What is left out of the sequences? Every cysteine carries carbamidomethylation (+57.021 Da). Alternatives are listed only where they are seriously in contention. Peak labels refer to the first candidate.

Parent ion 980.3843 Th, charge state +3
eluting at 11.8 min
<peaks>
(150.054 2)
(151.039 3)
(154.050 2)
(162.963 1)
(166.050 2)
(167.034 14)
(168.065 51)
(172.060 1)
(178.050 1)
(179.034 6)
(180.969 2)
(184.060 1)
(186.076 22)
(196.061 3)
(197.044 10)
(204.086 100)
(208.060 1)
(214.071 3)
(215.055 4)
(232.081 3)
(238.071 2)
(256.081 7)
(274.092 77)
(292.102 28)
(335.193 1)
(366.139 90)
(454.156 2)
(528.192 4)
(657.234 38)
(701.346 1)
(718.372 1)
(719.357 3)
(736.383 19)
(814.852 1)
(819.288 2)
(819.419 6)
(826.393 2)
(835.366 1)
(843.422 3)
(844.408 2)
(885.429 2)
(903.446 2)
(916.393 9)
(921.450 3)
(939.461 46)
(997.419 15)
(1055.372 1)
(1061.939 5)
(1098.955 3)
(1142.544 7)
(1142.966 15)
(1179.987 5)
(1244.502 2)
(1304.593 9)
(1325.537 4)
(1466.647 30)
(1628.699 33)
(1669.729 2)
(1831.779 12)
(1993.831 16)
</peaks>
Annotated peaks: no assignments
Best match: unidentified
Precursor neutral mass: 2938.131 Da

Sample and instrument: Proteins were digested with trypsin. Fragmentation was done with HCD.